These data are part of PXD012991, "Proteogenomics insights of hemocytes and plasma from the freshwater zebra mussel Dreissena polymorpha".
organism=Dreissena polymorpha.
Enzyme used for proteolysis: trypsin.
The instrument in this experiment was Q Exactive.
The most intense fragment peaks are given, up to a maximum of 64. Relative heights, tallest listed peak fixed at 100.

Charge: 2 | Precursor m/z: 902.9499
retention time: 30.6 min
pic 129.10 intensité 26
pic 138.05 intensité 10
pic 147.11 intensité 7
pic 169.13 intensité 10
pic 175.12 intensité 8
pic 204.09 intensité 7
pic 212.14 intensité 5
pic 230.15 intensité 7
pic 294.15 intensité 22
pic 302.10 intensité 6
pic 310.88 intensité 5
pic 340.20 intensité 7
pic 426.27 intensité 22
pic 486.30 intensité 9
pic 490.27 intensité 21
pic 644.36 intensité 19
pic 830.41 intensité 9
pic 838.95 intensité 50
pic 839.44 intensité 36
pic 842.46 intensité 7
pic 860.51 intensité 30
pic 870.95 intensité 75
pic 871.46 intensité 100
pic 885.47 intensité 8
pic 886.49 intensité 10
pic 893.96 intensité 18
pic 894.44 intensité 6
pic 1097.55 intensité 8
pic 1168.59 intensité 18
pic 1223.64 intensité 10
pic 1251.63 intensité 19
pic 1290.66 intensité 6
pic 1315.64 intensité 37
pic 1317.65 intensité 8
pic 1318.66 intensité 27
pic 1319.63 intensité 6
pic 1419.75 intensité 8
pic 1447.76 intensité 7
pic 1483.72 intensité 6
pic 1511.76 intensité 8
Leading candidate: GEDATVTRPAVAM(ox)PVM(ox)K [90%]
Mods: oxidation on M13 and oxidation on M16
Precursor error: -0.4 ppm
Matched intensity: 56%
Cleavages seen: 7 of 16
Protein: methylmalonate-semialdehyde dehydrogenase (CoA acylating) (DPMN_094828, A0A9D4L5R8)
Protein's organism: Dreissena polymorpha
Order not fixed by the main ion series: G1-D3, A4-R8, P9-V11, P14-V15
Fragment annotation:
pic 129.10 intensité 26 y_1-H2O
pic 138.05 intensité 10 ?
pic 147.11 intensité 7 y_1
pic 169.13 intensité 10 ?
pic 175.12 intensité 8 ?
pic 204.09 intensité 7 ?
pic 212.14 intensité 5 ?
pic 230.15 intensité 7 y_2-CH4SO
pic 294.15 intensité 22 y_2
pic 302.10 intensité 6 b_3
pic 310.88 intensité 5 ?
pic 340.20 intensité 7 ?
pic 426.27 intensité 22 y_4-CH4SO
pic 486.30 intensité 9 ?
pic 490.27 intensité 21 y_4
pic 644.36 intensité 19 ?
pic 830.41 intensité 9 b_8
pic 838.95 intensité 50 ?
pic 839.44 intensité 36 ?
pic 842.46 intensité 7 ?
pic 860.51 intensité 30 ?
pic 870.95 intensité 75 prec-CH4SO(2+)
pic 871.46 intensité 100 prec-CH4SO(2+) isotope
pic 885.47 intensité 8 ?
pic 886.49 intensité 10 ?
pic 893.96 intensité 18 ?
pic 894.44 intensité 6 prec-NH3(2+)
pic 1097.55 intensité 8 b_11
pic 1168.59 intensité 18 b_12
pic 1223.64 intensité 10 ?
pic 1251.63 intensité 19 b_13-CH4SO
pic 1290.66 intensité 6 ?
pic 1315.64 intensité 37 b_13
pic 1317.65 intensité 8 ?
pic 1318.66 intensité 27 ?
pic 1319.63 intensité 6 ?
pic 1419.75 intensité 8 ?
pic 1447.76 intensité 7 b_15-CH4SO
pic 1483.72 intensité 6 ?
pic 1511.76 intensité 8 b_15